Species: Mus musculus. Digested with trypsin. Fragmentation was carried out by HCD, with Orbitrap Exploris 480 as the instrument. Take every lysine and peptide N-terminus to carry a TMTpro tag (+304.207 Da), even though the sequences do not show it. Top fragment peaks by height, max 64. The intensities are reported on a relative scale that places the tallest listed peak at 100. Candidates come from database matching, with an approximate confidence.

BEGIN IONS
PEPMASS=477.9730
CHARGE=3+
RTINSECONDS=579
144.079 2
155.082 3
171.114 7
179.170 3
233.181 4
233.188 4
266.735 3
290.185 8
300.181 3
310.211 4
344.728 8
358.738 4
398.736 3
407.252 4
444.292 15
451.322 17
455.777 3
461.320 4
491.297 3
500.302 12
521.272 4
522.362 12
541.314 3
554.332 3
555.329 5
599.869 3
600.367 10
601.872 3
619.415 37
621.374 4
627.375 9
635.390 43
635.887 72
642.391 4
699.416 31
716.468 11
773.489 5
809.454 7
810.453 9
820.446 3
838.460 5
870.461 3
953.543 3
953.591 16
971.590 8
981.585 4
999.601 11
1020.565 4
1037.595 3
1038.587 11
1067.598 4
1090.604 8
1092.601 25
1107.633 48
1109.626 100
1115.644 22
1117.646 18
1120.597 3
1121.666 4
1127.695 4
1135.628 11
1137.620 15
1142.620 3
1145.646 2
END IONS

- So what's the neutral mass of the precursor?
  1430.897 Da, obtained as 3 × (m/z − 1.00728).

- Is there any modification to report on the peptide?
  Modifications to report: none.

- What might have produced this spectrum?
  RPTGPPAK - 0.99

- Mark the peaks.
  310.211 is y3++, 358.738 is y4++, 398.736 is b5-NH3++, 407.252 is b5++, 451.322 is y1+, 455.777 is b6++, 461.320 is b1+, 491.297 is b7++, 521.272 is internal-PTGPPA, 522.362 is y2+, 619.415 is y3+, 642.391 is b3-NH3+, 699.416 is b4-NH3+, 716.468 is y4+, 773.489 is y5+, 953.591 is a7+, 971.590 is y7+, 981.585 is b7+

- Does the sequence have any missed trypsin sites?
  None present.

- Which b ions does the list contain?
  b1, b5, b6 and b7.